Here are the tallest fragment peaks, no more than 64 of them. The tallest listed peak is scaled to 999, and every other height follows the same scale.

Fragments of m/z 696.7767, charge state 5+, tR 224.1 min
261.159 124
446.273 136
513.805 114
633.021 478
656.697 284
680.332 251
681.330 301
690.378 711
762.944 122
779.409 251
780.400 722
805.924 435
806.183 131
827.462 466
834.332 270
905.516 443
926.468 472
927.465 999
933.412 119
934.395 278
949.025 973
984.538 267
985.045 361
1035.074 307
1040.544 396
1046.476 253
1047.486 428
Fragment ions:
949.025  y18²⁺
690.378  y20³⁺
633.021  y18³⁺
827.462  y15²⁺
905.516  y17²⁺
985.045  y19²⁺ M+1
1035.074  y20²⁺
656.697  y19³⁺
984.538  y19²⁺
446.273  y4
261.159  b2
762.944  y14²⁺
513.805  y9²⁺
Sequences that fit:
#1 LFGSIGTHDIADALTASGVEVAKAEVRLPN[Deamidated]GTIR - good, 85%
#2 something unlisted - speculative, 15%
Mass error: +1.5 ppm
Explained intensity: 47%
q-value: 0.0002
Organism: Pseudomonas putida
Measured neutral mass: 3478.847 Da
Order not shown by the fragments: L1-F2, G3-L14, G18-V19, V21-E25, V26-N30, G31-R34

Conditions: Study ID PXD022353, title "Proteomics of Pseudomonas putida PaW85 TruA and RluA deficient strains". Source species: Pseudomonas putida KT2440. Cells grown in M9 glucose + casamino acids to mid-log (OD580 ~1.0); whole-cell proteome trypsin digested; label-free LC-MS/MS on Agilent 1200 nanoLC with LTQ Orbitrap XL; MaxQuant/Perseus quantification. Recorded for this sample: strain: PaW85 (KT2440 isogenic); material: whole cells; genotype: truA deletion; medium: M9 glucose + casamino acids; time: mid-log phase. The digest was prepared with trypsin. Acquired on LTQ Orbitrap XL.